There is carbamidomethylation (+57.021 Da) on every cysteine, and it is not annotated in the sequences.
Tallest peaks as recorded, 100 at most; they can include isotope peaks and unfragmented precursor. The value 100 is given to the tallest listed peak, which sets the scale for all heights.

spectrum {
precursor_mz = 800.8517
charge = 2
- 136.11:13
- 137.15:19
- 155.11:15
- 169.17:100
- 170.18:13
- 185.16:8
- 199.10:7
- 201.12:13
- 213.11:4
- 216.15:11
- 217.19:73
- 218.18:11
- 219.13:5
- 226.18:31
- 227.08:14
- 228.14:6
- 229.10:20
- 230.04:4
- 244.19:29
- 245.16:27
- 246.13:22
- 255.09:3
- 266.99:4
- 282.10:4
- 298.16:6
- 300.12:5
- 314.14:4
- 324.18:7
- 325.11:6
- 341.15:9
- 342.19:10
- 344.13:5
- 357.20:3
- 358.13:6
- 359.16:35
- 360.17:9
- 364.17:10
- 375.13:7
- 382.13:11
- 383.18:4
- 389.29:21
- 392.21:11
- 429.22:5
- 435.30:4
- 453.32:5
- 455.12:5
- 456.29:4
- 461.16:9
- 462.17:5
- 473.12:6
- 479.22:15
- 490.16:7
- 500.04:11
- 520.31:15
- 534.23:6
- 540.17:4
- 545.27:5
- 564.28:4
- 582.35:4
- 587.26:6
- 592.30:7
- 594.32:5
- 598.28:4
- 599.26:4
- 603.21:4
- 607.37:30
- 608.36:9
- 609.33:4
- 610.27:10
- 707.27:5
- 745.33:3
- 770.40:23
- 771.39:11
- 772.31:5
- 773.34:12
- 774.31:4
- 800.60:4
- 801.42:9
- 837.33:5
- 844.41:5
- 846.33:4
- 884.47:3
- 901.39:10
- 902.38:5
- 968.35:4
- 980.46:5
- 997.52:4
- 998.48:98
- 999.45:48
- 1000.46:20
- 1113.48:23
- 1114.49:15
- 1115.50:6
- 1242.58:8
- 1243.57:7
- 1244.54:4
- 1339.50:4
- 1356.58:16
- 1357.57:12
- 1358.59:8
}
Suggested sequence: LMNEDPMYSMYAK[Label:13C(6)15N(2)], 0.99
Elemental formula: C63[13C]6H105N13[15N]2O22S3 | Cleavages seen: 11 of 12 | Protein's organism: Homo sapiens | Precursor neutral mass: 1599.689 Da | Stretches of unproven order: L1-M2
Identified fragments: 136.11 -> Y immonium | 137.15 -> y1-H2O | 155.11 -> y1 | 217.19 -> a2 | 226.18 -> y2 | 245.16 -> b2 | 341.15 -> b3-H2O | 342.19 -> b3-NH3 | 359.16 -> b3 | 360.17 -> b3 M+1 | 389.29 -> y3 | 500.04 -> y8^2 | 520.31 -> y4 | 603.21 -> b5 | 607.37 -> y5 | 608.36 -> y5 M+1 | 770.40 -> y6 | 771.39 -> y6 M+1 | 884.47 -> y7-NH3 | 901.39 -> y7 | 902.38 -> y7 M+1 | 980.46 -> y8-H2O | 998.48 -> y8 | 999.45 -> y8 M+1 | 1113.48 -> y9 | 1114.49 -> y9 M+1 | 1242.58 -> y10 | 1243.57 -> y10 M+1 | 1339.50 -> y11-NH3 | 1356.58 -> y11

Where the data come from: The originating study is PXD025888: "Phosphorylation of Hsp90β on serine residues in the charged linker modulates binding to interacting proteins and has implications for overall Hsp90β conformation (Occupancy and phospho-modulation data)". Origin (species): Homo sapiens. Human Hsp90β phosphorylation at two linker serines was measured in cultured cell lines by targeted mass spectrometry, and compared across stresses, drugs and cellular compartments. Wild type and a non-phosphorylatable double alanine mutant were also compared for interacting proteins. Run on Orbitrap Fusion. Fragments were measured at unit resolution, so match them within 0.5 m/z.